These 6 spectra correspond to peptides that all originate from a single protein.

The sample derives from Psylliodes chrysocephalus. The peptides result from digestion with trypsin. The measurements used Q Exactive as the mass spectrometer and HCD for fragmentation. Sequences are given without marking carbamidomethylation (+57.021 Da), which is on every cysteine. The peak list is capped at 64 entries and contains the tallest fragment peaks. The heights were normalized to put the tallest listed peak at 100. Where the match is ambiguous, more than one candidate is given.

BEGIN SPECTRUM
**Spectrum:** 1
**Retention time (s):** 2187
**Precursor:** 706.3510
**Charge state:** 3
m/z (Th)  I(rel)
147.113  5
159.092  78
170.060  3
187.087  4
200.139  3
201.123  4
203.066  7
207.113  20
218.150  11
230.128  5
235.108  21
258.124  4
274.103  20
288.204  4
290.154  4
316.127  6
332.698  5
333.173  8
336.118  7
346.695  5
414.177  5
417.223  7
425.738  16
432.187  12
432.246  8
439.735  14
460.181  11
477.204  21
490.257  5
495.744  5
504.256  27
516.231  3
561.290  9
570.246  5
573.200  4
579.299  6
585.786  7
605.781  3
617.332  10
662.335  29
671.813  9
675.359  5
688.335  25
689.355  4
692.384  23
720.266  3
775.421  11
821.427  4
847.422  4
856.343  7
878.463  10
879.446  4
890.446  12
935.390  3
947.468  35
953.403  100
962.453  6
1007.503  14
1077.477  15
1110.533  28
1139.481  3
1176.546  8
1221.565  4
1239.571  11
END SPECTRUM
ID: KQHANIWEYGDITEVDAK
Estimated confidence: 0.99
Peak annotations:
147.113 → y1
159.092 → imm W
200.139 → y2-18
201.123 → y2-17
218.150 → y2
290.154 → b5^2+
316.127 → int WE
333.173 → y3
336.118 → int YGD
346.695 → b6^2+
432.246 → y4
439.735 → b7^2+
495.744 → b8-17^2+
504.256 → b8^2+
561.290 → y5
579.299 → b5
585.786 → b9^2+
605.781 → b10-17^2+
662.335 → y6
671.813 → b11^2+
675.359 → b6-17
692.384 → b6
775.421 → y7
878.463 → b7
890.446 → y8
947.468 → y9
1007.503 → b8
1110.533 → y10
1221.565 → y11-18
1239.571 → y11

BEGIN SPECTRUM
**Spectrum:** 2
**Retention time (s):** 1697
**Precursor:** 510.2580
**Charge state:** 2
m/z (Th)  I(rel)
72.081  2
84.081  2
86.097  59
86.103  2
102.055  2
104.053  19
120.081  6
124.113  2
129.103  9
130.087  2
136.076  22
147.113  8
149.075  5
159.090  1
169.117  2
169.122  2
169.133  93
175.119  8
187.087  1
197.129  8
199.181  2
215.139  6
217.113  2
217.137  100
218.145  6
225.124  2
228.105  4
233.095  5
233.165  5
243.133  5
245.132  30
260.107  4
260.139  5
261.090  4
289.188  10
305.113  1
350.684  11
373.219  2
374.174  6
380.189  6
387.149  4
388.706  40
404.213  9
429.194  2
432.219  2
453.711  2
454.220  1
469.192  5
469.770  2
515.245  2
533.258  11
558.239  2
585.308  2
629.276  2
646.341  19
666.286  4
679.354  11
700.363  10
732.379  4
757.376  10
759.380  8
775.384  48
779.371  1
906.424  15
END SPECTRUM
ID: LMELEDAAK
Estimated confidence: 0.99
Peak annotations:
84.081 → imm K-17
86.097 → imm L/I
102.055 → imm E
104.053 → imm M
129.103 → y1-18
130.087 → y1-17
147.113 → y1
215.139 → int EL-28
217.137 → a2
225.124 → int EL-18
233.095 → int ME-28
243.133 → int EL
245.132 → b2
261.090 → int ME
289.188 → y3
374.174 → b3
387.149 → int EDAA
404.213 → y4
453.711 → y8^2+
515.245 → y5-18
533.258 → y5
646.341 → y6
757.376 → y7-18
775.384 → y7
906.424 → y8

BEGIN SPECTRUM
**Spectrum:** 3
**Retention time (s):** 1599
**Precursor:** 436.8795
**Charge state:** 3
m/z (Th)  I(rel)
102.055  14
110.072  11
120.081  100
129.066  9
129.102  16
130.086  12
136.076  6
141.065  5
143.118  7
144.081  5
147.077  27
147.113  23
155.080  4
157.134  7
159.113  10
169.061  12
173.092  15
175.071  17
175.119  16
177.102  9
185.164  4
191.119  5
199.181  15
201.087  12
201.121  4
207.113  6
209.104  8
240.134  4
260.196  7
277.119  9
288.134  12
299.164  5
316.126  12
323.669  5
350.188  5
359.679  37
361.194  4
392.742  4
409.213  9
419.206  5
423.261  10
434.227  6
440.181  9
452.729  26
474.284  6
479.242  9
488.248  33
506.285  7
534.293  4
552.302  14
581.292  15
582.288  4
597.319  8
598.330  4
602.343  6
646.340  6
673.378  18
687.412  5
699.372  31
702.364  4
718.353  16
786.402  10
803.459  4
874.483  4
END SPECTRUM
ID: EGFASVHFTGEK
Estimated confidence: 0.99
Peak annotations:
102.055 → a1
110.072 → imm H
120.081 → imm F
129.102 → y1-18
130.086 → y1-17
147.113 → y1
169.061 → b2-18
209.104 → y4-17^2+
316.126 → b3-18
359.679 → y6^2+
409.213 → y7^2+
434.227 → y4
452.729 → y8^2+
479.242 → y9-18^2+
488.248 → y9^2+
581.292 → y5
718.353 → y6

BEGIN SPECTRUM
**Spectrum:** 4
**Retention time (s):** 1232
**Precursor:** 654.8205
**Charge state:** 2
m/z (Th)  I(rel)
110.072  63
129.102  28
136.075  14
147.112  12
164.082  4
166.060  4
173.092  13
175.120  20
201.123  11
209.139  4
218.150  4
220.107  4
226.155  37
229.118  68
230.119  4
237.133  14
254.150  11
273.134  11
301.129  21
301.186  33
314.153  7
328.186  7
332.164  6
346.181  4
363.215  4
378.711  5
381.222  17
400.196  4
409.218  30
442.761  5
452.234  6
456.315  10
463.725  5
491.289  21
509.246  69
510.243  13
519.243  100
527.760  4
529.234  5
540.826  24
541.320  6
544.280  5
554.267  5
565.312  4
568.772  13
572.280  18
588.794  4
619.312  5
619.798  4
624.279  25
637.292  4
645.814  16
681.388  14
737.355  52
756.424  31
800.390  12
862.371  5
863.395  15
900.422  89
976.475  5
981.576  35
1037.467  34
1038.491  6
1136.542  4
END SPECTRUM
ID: ATVHYIDYGNR
Estimated confidence: 0.99
Peak annotations:
110.072 → imm H
136.075 → imm Y
173.092 → b2
175.120 → y1
201.123 → int TV
209.139 → int VH-28
237.133 → int VH
254.150 → b3-18
273.134 → int HY-28
301.129 → int HY
346.181 → y3
381.222 → a4
400.196 → int VHY
409.218 → b4
509.246 → y4
510.243 → y8-18^2+
519.243 → y8^2+
554.267 → b5-18
568.772 → y9^2+
572.280 → b5
619.312 → y10^2+
624.279 → y5
645.814 → precursor-18^2+
737.355 → y6
800.390 → b7
900.422 → y7
1037.467 → y8
1136.542 → y9
Another precursor seems to contribute: VEVPKPVASTPGK/2 at m/z 654.88, with y1 147.112, b2 229.118, y3 301.186, b3 328.186, y8 756.424, y10 981.576

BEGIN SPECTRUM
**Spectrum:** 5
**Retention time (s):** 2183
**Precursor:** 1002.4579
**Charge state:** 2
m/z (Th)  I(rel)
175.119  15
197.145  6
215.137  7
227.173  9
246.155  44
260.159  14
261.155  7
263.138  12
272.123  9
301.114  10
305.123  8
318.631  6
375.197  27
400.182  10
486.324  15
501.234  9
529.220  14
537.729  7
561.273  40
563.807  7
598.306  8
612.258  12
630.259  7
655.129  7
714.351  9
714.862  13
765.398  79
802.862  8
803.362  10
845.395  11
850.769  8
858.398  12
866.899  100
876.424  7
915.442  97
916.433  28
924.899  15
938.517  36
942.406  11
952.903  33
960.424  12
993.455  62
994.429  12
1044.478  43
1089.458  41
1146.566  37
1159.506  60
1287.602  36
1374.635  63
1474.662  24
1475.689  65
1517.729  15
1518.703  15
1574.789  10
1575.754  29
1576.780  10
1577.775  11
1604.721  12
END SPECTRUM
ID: VGDGAETSKDEPWAWEAR
Estimated confidence: 0.99
Peak annotations:
175.119 → y1
246.155 → y2
272.123 → b3
301.114 → int GDGA
375.197 → y3
400.182 → b5
529.220 → b6
561.273 → y4
612.258 → b7-18
630.259 → b7
802.862 → y13^2+
803.362 → y13^2+ isotope
845.395 → b9
858.398 → y15-17^2+
866.899 → y15^2+
915.442 → y7
942.406 → b10-18
952.903 → y17^2+
960.424 → b10
993.455 → precursor-18^2+
1044.478 → y8
1089.458 → b11
1159.506 → y9
1287.602 → y10
1374.635 → y11
1475.689 → y12
1604.721 → y13

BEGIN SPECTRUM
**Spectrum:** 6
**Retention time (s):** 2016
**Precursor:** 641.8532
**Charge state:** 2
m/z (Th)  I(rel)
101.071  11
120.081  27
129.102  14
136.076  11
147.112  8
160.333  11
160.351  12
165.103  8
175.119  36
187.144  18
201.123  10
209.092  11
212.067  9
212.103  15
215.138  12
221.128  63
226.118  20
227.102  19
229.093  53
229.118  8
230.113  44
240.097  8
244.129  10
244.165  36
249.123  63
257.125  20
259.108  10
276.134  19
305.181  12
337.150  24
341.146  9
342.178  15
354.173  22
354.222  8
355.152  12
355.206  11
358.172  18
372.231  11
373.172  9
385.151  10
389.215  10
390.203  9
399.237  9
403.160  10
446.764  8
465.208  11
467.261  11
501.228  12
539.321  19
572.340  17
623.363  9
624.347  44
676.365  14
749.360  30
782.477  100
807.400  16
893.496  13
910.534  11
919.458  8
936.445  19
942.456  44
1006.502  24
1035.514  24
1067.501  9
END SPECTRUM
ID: (ac)-TTQQPITVQPK
Estimated confidence: 0.99
Peak annotations:
101.071 → imm Q
129.102 → y1-18
147.112 → y1
227.102 → b2-18
244.165 → y2
373.172 → b3
446.764 → y8-18^2+
501.228 → b4
572.340 → y5
782.477 → y7
910.534 → y8

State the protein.
Staphylococcal nuclease domain-containing protein 1 (PSYICH_LOCUS7864, A0A9P0CYG5).

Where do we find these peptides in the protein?
TTQQPITVQPK (2-12), VGDGAETSKDEPWAWEAR (54-71), LMELEDAAK (138-146), EGFASVHFTGEK (613-624), ATVHYIDYGNR (748-758), KQHANIWEYGDITEVDAK (876-893).

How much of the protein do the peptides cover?
They cover 9% of the protein, 79 of its 899 residues.